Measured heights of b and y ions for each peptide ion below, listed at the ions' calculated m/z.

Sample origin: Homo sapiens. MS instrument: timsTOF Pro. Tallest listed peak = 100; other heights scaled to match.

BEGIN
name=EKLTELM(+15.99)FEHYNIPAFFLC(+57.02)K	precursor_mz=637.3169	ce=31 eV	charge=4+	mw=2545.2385
│ peak_mz │ Relative intensity │ label │
│ 307.143 │ 58 │ y2+ │
│ 357.686 │ 52 │ y5++ │
│ 371.229 │ 37 │ b3+ │
│ 420.228 │ 39 │ y3+ │
│ 431.223 │ 32 │ b7++ │
│ 441.731 │ 100 │ y7++ │
│ 567.296 │ 40 │ y4+ │
│ 569.278 │ 40 │ b9++ │
│ 601.319 │ 42 │ b5+ │
│ 636.826 │ 63 │ y10++ │
│ 637.808 │ 52 │ b10++ │
│ 705.355 │ 24 │ y11++ │
│ 714.364 │ 43 │ y5+ │
│ 714.403 │ 20 │ b6+ │
│ 719.340 │ 63 │ b11++ │
│ 776.361 │ 50 │ b12++ │
│ 785.401 │ 19 │ y6+ │
│ 832.903 │ 42 │ b13++ │
│ 882.454 │ 56 │ y7+ │
│ 916.948 │ 7 │ b15++ │
│ 990.482 │ 24 │ b16++ │
│ 995.538 │ 7 │ y8+ │
│ 1037.992 │ 44 │ y16++ │
│ 1120.558 │ 43 │ b18++ │
│ 1551.715 │ 22 │ b12+ │
END

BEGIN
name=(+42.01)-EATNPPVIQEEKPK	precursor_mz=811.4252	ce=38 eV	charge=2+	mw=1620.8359
│ peak_mz │ Relative intensity │ label │
│ 243.098 │ 42 │ b2+ │
│ 244.166 │ 49 │ y2+ │
│ 344.145 │ 93 │ b3+ │
│ 372.261 │ 89 │ y3+ │
│ 458.188 │ 65 │ b4+ │
│ 501.303 │ 70 │ y4+ │
│ 555.241 │ 11 │ b5+ │
│ 630.346 │ 60 │ y5+ │
│ 652.294 │ 57 │ b6+ │
│ 751.362 │ 65 │ b7+ │
│ 758.404 │ 41 │ y6+ │
│ 864.446 │ 33 │ b8+ │
│ 871.488 │ 28 │ y7+ │
│ 970.557 │ 44 │ y8+ │
│ 1067.609 │ 47 │ y9+ │
│ 1164.662 │ 100 │ y10+ │
│ 1250.590 │ 26 │ b11+ │
│ 1278.705 │ 40 │ y11+ │
│ 1379.753 │ 77 │ y12+ │
END

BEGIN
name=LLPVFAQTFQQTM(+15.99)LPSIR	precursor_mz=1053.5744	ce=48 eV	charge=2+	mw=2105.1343
│ peak_mz │ Relative intensity │ label │
│ 227.175 │ 45 │ b2+ │
│ 324.228 │ 44 │ b3+ │
│ 375.235 │ 59 │ y3+ │
│ 423.297 │ 37 │ b4+ │
│ 472.288 │ 100 │ y4+ │
│ 570.365 │ 74 │ b5+ │
│ 585.372 │ 64 │ y5+ │
│ 641.402 │ 39 │ b6+ │
│ 732.407 │ 53 │ y6+ │
│ 769.461 │ 14 │ b7+ │
│ 833.455 │ 40 │ y7+ │
│ 870.508 │ 24 │ b8+ │
│ 961.514 │ 21 │ y8+ │
│ 1017.577 │ 21 │ b9+ │
│ 1089.572 │ 7 │ y9+ │
│ 1145.635 │ 7 │ b10+ │
│ 1236.641 │ 48 │ y10+ │
│ 1337.688 │ 37 │ y11+ │
│ 1465.747 │ 24 │ y12+ │
│ 1536.784 │ 17 │ y13+ │
END

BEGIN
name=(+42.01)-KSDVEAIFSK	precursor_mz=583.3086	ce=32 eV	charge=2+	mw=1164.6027
│ peak_mz │ Relative intensity │ label │
│ 234.145 │ 63 │ y2+ │
│ 258.145 │ 62 │ b2+ │
│ 373.172 │ 70 │ b3+ │
│ 381.213 │ 91 │ y3+ │
│ 472.240 │ 41 │ b4+ │
│ 494.297 │ 66 │ y4+ │
│ 565.334 │ 37 │ y5+ │
│ 601.283 │ 7 │ b5+ │
│ 672.320 │ 35 │ b6+ │
│ 694.377 │ 85 │ y6+ │
│ 785.404 │ 48 │ b7+ │
│ 793.445 │ 52 │ y7+ │
│ 908.472 │ 100 │ y8+ │
│ 932.472 │ 55 │ b8+ │
│ 995.504 │ 73 │ y9+ │
END

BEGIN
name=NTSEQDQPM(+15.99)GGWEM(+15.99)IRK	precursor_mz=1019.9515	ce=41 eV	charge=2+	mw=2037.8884
│ peak_mz │ Relative intensity │ label │
│ 416.298 │ 100 │ y3+ │
│ 432.173 │ 84 │ b4+ │
│ 560.231 │ 45 │ b5+ │
│ 563.333 │ 31 │ y4+ │
│ 675.258 │ 69 │ b6+ │
│ 692.376 │ 42 │ y5+ │
│ 1236.586 │ 47 │ y10+ │
│ 1364.645 │ 31 │ y11+ │
│ 1476.570 │ 14 │ b13+ │
END